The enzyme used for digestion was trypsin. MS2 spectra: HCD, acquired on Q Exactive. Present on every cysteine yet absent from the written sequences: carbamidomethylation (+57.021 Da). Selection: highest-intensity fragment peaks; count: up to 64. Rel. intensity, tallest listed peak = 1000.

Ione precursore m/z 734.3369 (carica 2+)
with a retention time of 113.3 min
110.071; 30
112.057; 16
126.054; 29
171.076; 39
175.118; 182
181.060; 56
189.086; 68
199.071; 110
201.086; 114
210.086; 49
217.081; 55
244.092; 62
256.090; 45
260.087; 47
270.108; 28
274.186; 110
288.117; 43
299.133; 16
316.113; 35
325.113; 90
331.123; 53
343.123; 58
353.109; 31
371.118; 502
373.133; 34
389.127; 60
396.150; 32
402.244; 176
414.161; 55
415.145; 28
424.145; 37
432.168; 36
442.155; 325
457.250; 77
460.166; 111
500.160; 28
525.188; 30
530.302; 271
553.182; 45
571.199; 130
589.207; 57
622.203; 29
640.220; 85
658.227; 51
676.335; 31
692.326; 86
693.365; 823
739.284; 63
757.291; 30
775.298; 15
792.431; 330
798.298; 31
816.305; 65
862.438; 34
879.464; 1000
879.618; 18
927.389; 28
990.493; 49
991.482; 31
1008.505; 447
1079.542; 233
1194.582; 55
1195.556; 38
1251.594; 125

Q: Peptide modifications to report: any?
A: No modifications to list.

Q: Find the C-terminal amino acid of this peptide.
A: R, that is, arginine.

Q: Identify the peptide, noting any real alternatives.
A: ESGDAESVYQQVR
Reliability: 99%

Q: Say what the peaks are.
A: {"175.118": "y1", "189.086": "a2", "199.071": "b2-H2O", "201.086": "internal-AE", "217.081": "b2", "244.092": "internal-GDA", "256.090": "b3-H2O", "260.087": "internal-SGD", "270.108": "internal-AES-H2O", "274.186": "y2", "288.117": "internal-AES", "316.113": "internal-DAE", "331.123": "internal-SGDA", "371.118": "b4-H2O", "373.133": "internal-GDAE", "389.127": "b4", "402.244": "y3", "432.168": "a5", "442.155": "b5-H2O", "460.166": "b5", "530.302": "y4", "571.199": "b6-H2O", "589.207": "b6", "658.227": "b7-H2O", "676.335": "y5-NH3", "693.365": "y5", "757.291": "b8-H2O", "792.431": "y6", "862.438": "y7-NH3", "879.464": "y7", "990.493": "y8-H2O", "991.482": "y8-NH3", "1008.505": "y8", "1079.542": "y9", "1251.594": "y11"}

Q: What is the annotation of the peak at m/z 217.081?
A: m/z 217.081: b2, the first 2 residues (ES), charge 1+.

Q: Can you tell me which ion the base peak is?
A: m/z 879.464: y7, the last 7 residues (SVYQQVR), charge 1+.

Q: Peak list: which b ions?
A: b2, b4, b5 and b6.

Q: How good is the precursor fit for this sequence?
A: The computed m/z is 734.3392; the error is therefore -3.1 ppm.